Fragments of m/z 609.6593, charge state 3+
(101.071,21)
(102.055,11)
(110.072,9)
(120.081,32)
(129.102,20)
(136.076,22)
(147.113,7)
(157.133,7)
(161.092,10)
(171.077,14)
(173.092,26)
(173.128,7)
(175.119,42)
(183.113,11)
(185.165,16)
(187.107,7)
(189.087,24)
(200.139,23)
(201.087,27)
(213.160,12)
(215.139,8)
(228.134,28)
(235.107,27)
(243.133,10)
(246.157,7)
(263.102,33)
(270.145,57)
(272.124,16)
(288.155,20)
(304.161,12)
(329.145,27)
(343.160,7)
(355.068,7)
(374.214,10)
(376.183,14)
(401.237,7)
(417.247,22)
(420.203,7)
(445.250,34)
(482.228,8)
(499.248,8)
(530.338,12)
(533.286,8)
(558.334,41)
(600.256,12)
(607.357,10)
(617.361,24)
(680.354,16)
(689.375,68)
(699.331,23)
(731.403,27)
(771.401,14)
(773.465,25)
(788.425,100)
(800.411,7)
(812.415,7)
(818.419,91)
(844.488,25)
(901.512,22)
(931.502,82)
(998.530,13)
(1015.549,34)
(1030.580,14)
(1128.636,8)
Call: AEQVDGVINLGNSLIER
Confidence: 0.99
Also possible: none in contention
Mods: none; Chemical formula: C77H131N23O28; Theoretical neutral mass: 1825.9534 Da; Error: +1.5 ppm; Matched intensity: 35%; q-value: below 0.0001; From protein: Spectrin alpha chain, erythrocytic 1 (Spta1, P08032); Stretches of unproven order: A1-E2, V4-G6, S13-L14
Fragment ions:
(101.071,21) = Imm-Q
(102.055,11) = Imm-E
(110.072,9) = ?
(120.081,32) = ?
(129.102,20) = ?
(136.076,22) = ?
(147.113,7) = ?
(157.133,7) = ?
(161.092,10) = ?
(171.077,14) = ?
(173.092,26) = a2
(173.128,7) = ?
(175.119,42) = y1
(183.113,11) = ?
(185.165,16) = ?
(187.107,7) = ?
(189.087,24) = ?
(200.139,23) = ?
(201.087,27) = b2
(213.160,12) = ?
(215.139,8) = ?
(228.134,28) = ?
(235.107,27) = ?
(243.133,10) = ?
(246.157,7) = ?
(263.102,33) = ?
(270.145,57) = ?
(272.124,16) = internal-VDG
(288.155,20) = ?
(304.161,12) = y2
(329.145,27) = b3
(343.160,7) = internal-QVD
(355.068,7) = ?
(374.214,10) = ?
(376.183,14) = ?
(401.237,7) = ?
(417.247,22) = y3
(420.203,7) = ?
(445.250,34) = ?
(482.228,8) = ?
(499.248,8) = ?
(530.338,12) = ?
(533.286,8) = ?
(558.334,41) = ?
(600.256,12) = b6
(607.357,10) = ?
(617.361,24) = y5
(680.354,16) = ?
(689.375,68) = ?
(699.331,23) = b7
(731.403,27) = y6
(771.401,14) = y7-NH3
(773.465,25) = ?
(788.425,100) = y7
(800.411,7) = ?
(812.415,7) = b8
(818.419,91) = ?
(844.488,25) = ?
(901.512,22) = y8
(931.502,82) = ?
(998.530,13) = y9-NH3
(1015.549,34) = y9
(1030.580,14) = ?
(1128.636,8) = y10

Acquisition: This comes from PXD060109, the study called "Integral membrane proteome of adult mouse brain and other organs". Sample: Mus musculus. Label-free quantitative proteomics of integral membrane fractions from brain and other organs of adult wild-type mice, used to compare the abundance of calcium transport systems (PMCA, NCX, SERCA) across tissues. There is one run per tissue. The peptides result from digestion with trypsin.